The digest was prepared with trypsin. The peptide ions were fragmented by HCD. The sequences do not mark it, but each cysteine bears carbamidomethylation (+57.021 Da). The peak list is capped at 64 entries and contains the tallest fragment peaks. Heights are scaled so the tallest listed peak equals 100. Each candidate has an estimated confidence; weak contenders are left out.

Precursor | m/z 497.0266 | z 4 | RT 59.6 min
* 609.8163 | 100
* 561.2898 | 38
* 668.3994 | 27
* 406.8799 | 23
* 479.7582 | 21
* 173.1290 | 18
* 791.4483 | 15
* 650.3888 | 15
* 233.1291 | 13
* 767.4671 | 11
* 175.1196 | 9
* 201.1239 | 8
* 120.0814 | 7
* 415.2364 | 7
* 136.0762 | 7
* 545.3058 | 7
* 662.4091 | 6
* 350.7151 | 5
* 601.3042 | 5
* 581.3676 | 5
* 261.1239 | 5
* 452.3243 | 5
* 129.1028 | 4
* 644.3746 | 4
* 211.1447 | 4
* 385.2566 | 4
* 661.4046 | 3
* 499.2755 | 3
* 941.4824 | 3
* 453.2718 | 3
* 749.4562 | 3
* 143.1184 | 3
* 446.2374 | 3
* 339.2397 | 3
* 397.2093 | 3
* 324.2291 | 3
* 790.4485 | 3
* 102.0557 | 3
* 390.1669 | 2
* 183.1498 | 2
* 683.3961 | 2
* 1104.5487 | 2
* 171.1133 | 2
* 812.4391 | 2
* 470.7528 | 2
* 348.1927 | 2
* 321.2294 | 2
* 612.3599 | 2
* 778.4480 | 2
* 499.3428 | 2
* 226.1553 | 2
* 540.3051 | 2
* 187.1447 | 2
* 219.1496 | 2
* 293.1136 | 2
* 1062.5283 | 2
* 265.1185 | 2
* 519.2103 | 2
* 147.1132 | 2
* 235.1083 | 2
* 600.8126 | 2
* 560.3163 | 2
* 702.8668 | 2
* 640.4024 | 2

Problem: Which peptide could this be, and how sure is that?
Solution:
1) KPLLESVPYEEALANRR, confident, 99%

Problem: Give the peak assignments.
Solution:
* 175.1196 = y1
* 350.7151 = y6++
* 415.2364 = y7++
* 479.7582 = y8++
* 561.2898 = y9++
* 609.8163 = y10++
* 406.8799 = y10+++
* 702.8668 = y12++
* 226.1553 = b2
* 339.2397 = b3
* 452.3243 = b4
* 581.3676 = b5
* 668.3994 = b6
* 767.4671 = b7
* 499.2755 = y4-NH3
* 612.3599 = y5-NH3
* 683.3961 = y6-NH3
* 812.4391 = y7-NH3
* 941.4824 = y8-NH3
* 470.7528 = y8-H2O++
* 1104.5487 = y9-NH3
* 600.8126 = y10-H2O++
* 601.3042 = y10-NH3++
* 321.2294 = b3-H2O
* 650.3888 = b6-H2O
* 749.4562 = b7-H2O
* 640.4024 = a6
* 183.1498 = PL-CO internal
* 211.1447 = PL internal
* 233.1291 = PY-CO internal
* 261.1239 = PY internal
* 265.1185 = YE-CO internal
* 293.1136 = YE internal
* 324.2291 = PLL internal
* 390.1669 = PYE internal
* 453.2718 = PLLE internal
* 519.2103 = PYEE internal
* 540.3051 = PLLES internal
* 102.0557 = immonium E
* 136.0762 = immonium Y

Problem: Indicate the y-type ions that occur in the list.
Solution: y1, y6, y7, y8, y9, y10 and y12.

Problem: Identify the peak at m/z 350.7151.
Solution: Ion: y6++. m/z: 350.7151. Corresponds to the last 6 residues (ALANRR), charge 2+.

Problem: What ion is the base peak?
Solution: The signal at m/z 609.8163 corresponds to y10++, namely the last 10 residues (PYEEALANRR), charge 2+.